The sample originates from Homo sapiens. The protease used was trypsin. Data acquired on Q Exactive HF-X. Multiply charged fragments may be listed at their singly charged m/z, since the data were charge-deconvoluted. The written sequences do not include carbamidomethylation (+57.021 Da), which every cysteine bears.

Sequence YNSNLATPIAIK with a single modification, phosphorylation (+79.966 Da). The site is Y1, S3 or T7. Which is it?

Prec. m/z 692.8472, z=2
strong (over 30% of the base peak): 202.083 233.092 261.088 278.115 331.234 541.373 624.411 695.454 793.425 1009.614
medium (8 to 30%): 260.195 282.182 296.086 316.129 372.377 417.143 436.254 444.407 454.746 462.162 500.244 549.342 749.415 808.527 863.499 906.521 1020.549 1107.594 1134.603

The modification resides on T7; written in full, YNSNLAT(ph)PIAIK. The signal assigned to y7 at 793.425, y8 at 906.521 and y9 at 1020.549 is compatible with T7 and not with S3. For b2 at 278.115, y7 at 793.425 and y10 at 1107.594, T7 gives a match and placement on Y1 gives none.

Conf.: very high
Annotation: NS internal at 202.083, y2 at 260.195, b2-NH3 at 261.088, b2 at 278.115, PIA internal at 282.182, NSN internal at 316.129, y3 at 331.234, b4-NH3 at 462.162, y5 at 541.373, y6-H3PO4 at 624.411, y7-H3PO4 at 695.454, y7 at 793.425, y8-H3PO4 at 808.527, y8 at 906.521, y10-H3PO4 at 1009.614, y9 at 1020.549, y10 at 1107.594